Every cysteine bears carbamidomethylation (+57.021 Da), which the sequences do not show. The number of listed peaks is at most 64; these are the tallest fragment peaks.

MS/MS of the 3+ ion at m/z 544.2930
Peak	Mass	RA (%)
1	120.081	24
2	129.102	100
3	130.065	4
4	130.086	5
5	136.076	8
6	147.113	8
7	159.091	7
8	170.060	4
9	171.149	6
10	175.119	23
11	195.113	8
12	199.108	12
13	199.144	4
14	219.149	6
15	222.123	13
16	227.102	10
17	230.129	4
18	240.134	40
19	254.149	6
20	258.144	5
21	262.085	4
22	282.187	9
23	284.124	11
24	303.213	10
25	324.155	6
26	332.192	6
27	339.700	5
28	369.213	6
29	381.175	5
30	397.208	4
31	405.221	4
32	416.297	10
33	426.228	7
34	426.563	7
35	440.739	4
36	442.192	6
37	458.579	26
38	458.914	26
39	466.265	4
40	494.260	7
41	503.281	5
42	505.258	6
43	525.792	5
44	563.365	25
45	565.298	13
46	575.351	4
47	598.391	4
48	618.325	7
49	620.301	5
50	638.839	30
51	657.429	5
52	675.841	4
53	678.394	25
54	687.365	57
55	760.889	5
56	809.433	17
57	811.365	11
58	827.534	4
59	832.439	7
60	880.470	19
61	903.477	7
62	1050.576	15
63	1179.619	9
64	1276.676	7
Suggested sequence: EKPPEGLAMDFIKR
P(correct): 0.99
Mods: none | Elemental formula: C73H119N19O21S | Precursor mass error: +1.4 ppm | Matched intensity: 64% | Bonds covered: 11 of 13 | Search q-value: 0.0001 | Protein match: F420-non-reducing hydrogenase subunit G (mvhG, Q50782) | Protein's organism: Methanothermobacter thermautotrophicus | Precursor neutral mass: 1629.857 Da | Order not fixed by the main ion series: E1-K2, G6-L7
Interpreted peaks: 175.119 y_1, 303.213 y_2, 416.297 y_3, 563.365 y_4, 282.187 y_4++, 678.394 y_5, 339.700 y_5++, 809.433 y_6, 405.221 y_6++, 880.470 y_7, 440.739 y_7++, 1050.576 y_9, 525.792 y_9++, 1179.619 y_10, 1276.676 y_11, 638.839 y_11++, 426.228 y_11+++, 687.365 y_12++, 458.579 y_12+++, 258.144 b_2, 240.134 b_2-H2O, 620.301 b_6-H2O, 195.113 PP internal, 199.108 PE-CO internal, 227.102 PE internal, 284.124 PEG internal, 324.155 PPE internal, 381.175 PPEG internal, 397.208 PEGL internal, 494.260 PPEGL internal, 565.298 PPEGLA internal, 120.081 imm(F), 426.563 y_11+++ M+1, 458.914 y_12+++ M+1

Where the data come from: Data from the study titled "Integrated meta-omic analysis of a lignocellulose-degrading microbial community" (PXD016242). Sample details: organism: SEM1b microbial consortium (Ruminiclostridium thermocellum, Coprothermobacter proteolyticus, Methanothermobacter thermautotrophicus and others); material: cells from culture; medium: spruce cellulose medium; time: 13 h. Protease: trypsin. Instrument: Q Exactive, HCD.